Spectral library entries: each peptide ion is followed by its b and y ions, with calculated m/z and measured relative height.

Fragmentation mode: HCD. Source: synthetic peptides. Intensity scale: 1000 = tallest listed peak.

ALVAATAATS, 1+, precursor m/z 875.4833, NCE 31
"185.128","256" = b2
"207.098","134" = y2
"284.197","805" = b3
"355.234","1000" = b4
"426.271","695" = b5
"450.219","110" = y5
"527.319","524" = b6
"598.356","573" = b7
"669.393","342" = b8

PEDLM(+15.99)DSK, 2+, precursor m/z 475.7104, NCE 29
"147.113","260" = y1
"227.103","400" = b2
"234.145","1000" = y2
"342.130","360" = b3
"349.172","140" = y3
"455.214","130" = b4
"496.207","120" = y4
"602.249","60" = b5
"609.291","180" = y5
"717.276","340" = b6
"724.318","730" = y6
"804.308","10" = b7
"853.361","720" = y7

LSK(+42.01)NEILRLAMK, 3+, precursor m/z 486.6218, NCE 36
"147.113","610" = y1
"201.123","170" = b2
"278.153","350" = y2
"349.190","130" = y3
"422.775","100" = y7++
"462.274","90" = y4
"487.297","90" = y8++
"498.795","120" = b8++
"544.318","300" = y9++
"614.314","30" = b5
"618.376","230" = y5
"629.371","260" = y10++
"672.887","640" = y11++
"731.460","560" = y6
"844.544","460" = y7
"973.586","420" = y8
"996.584","120" = b8
"1087.629","1000" = y9
"1180.705","30" = b10

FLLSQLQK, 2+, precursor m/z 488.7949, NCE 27
"147.113","40" = y1
"261.160","360" = b2
"275.171","40" = y2
"358.719","30" = y6++
"374.244","20" = b3
"388.255","40" = y3
"415.261","10" = y7++
"461.276","10" = b4
"516.314","30" = y4
"603.346","340" = y5
"716.430","1000" = y6
"829.514","120" = y7

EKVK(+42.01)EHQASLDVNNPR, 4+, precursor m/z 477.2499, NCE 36
"136.589","20" = y2++
"175.119","360" = y1
"258.145","120" = b2
"272.172","770" = y2
"357.213","100" = b3
"386.215","430" = y3
"461.243","60" = b7++
"496.762","100" = b8++
"500.258","1000" = y4
"527.319","30" = b4
"540.278","210" = b9++
"599.326","180" = y5
"654.333","310" = b11++
"714.353","100" = y6
"793.420","130" = b6
"921.479","30" = b7

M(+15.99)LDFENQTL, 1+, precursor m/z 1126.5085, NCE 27
"261.127","290" = b2
"376.154","440" = b3
"475.251","150" = y4
"523.222","580" = b4
"604.294","170" = y5
"652.265","930" = b5
"766.308","480" = b6
"894.366","1000" = b7
"995.414","690" = b8

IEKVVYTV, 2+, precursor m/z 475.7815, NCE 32
"118.086","740" = y1
"219.134","1000" = y2
"243.134","330" = b2
"371.229","160" = b3
"382.197","60" = y3
"417.242","50" = b7++
"470.297","440" = b4
"569.366","260" = b5
"708.429","290" = y6
"732.429","280" = b6
"833.477","110" = b7
"837.472","250" = y7

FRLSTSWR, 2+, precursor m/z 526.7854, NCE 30
"175.119","780" = y1
"304.177","280" = b2
"361.198","60" = y2
"417.261","40" = b3
"448.230","80" = y3
"549.278","160" = y4
"605.341","120" = b5
"636.310","500" = y5
"692.373","470" = b6
"749.394","1000" = y6
"878.452","390" = b7

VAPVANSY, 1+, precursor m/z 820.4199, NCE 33
"171.113","70" = b2
"182.081","20" = y1
"268.166","1000" = b3
"269.113","200" = y2
"367.234","190" = b4
"383.156","80" = y3
"438.271","130" = b5
"454.193","80" = y4
"552.314","50" = b6
"553.262","20" = y5
"639.346","30" = b7
"650.314","740" = y6
"721.352","40" = y7

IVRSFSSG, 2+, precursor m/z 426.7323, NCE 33
"163.071","1000" = y2
"213.160","120" = b2
"228.650","10" = b4++
"250.103","80" = y3
"302.184","20" = b5++
"345.700","20" = b6++
"369.261","240" = b3
"456.293","300" = b4
"603.361","550" = b5
"640.305","790" = y6
"690.393","780" = b6
"739.373","650" = y7
"777.425","70" = b7

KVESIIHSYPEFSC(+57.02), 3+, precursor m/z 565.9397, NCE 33
"179.048","1000" = y1
"228.171","20" = b2
"266.081","340" = y2
"357.213","10" = b3
"404.240","30" = b7++
"447.756","60" = b8++
"529.287","40" = b9++
"557.329","10" = b5
"577.814","20" = b10++
"642.335","70" = b11++
"670.413","20" = b6
"715.869","10" = b12++
"807.472","20" = b7
"894.504","10" = b8
"1057.568","30" = b9

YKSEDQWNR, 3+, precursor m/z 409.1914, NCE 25
"175.119","150" = y1
"238.124","60" = y3++
"254.624","10" = b4++
"289.162","670" = y2
"292.166","150" = b2
"302.154","20" = y4++
"312.137","140" = b5++
"376.167","30" = b6++
"379.198","30" = b3
"469.206","10" = b7++
"475.241","1000" = y3
"508.240","120" = b4
"531.752","170" = y8++
"603.300","90" = y4
"623.267","170" = b5
"718.327","40" = y5
"751.326","90" = b6
"934.401","20" = y7

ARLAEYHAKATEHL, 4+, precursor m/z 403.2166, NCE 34
"132.102","200" = y1
"228.146","778" = b2
"269.161","645" = y2
"302.831","89" = y8+++
"341.230","600" = b3
"349.695","22" = y6++
"357.186","67" = y9+++
"385.214","67" = y7++
"398.203","156" = y3
"412.267","711" = b4
"421.219","267" = b7++
"453.743","311" = y8++
"456.738","111" = b8++
"493.588","44" = b13+++
"499.251","200" = y4
"520.785","44" = b9++
"535.275","67" = y9++
"541.309","1000" = b5
"556.304","44" = b10++
"570.288","222" = y5
"599.796","22" = y10++
"698.383","133" = y6
"704.373","444" = b6
"769.420","156" = y7
"841.432","44" = b7
"912.469","44" = b8